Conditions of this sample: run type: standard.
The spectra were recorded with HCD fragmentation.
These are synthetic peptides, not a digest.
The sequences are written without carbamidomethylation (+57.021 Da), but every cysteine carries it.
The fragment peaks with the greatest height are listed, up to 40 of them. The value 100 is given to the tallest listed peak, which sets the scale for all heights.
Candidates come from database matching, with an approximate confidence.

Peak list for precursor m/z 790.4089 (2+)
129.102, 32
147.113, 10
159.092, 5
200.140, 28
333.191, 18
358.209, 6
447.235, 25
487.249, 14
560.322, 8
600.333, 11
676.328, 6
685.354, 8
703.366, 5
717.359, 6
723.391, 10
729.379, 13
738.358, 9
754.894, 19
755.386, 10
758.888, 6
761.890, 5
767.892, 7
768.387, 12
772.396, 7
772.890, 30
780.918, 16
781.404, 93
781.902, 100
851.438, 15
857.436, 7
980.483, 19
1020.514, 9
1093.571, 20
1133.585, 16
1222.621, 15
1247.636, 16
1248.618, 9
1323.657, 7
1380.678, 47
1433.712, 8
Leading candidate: AKGTELEQYLNWK (prob. 0.99)
Monoisotopic mass: 1578.8042 Da; Matched intensity: 82%; Backbone bonds with an ion: 12 of 12
Labelled peaks: y1-H2O = 129.102 | y1 = 147.113 | imm(W) = 159.092 | b2 = 200.140 | y2 = 333.191 | b4 = 358.209 | y3 = 447.235 | b5 = 487.249 | y4 = 560.322 | b6 = 600.333 | b12^2 = 717.359 | y5 = 723.391 | b7 = 729.379 | y12^2 = 754.894 | prec-H2O^2 = 781.404 | prec-NH3^2 = 781.902 | y6 = 851.438 | b8 = 857.436 | y7 = 980.483 | b9 = 1020.514 | y8 = 1093.571 | b10 = 1133.585 | y9 = 1222.621 | b11 = 1247.636 | y10 = 1323.657 | y11 = 1380.678 | b12 = 1433.712